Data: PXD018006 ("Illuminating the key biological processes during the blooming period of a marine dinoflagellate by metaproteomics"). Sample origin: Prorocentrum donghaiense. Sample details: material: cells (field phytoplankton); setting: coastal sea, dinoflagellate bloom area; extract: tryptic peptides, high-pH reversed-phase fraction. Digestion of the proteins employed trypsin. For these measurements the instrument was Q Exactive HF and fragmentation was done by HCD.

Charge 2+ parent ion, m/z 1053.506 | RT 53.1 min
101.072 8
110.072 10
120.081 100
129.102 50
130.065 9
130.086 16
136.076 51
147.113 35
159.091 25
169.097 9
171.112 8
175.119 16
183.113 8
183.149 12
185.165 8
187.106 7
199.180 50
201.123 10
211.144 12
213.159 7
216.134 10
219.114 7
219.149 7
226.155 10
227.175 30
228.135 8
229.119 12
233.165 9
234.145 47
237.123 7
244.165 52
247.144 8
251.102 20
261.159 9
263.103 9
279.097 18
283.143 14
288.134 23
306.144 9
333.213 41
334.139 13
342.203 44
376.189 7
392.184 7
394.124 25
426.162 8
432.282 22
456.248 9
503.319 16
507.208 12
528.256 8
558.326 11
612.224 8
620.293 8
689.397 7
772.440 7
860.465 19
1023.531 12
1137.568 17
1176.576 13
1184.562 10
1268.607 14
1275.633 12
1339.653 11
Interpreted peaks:
147.113: y1 +K
234.145: y2 +S
333.213: y3 +V
432.282: y4 +V
503.319: y5 +A
689.397: y6 +W
860.465: y8 +GN
1023.531: y9 +Y
1137.568: y10 +N
1268.607: y11 +M
1339.653: y12 +A
227.175: b2 +LL
342.203: b3 +D
620.293: b5 +YD
129.102: y1-H2O
130.086: y1-NH3
216.134: y2-H2O
199.180: a2
169.097: internal-VS-H2O
171.112: internal-AV
187.106: internal-VS
201.123: internal-LD-CO
219.114: internal-FA
229.119: internal-LD
251.102: internal-DY-CO
263.103: internal-DF
279.097: internal-DY
334.139: internal-DFA
392.184: internal-LDY
394.124: internal-DYD
507.208: internal-LDYD
120.081: imm. F
136.076: imm. Y
159.091: imm. W
Sequence: LLDYDFAMNYGNWAVVSK
How sure: 0.99
Monoisotopic mass: 2104.9928 Da
Intensity explained: 70%
Cleavages seen: 14 of 17
Observed mass: 2104.997 Da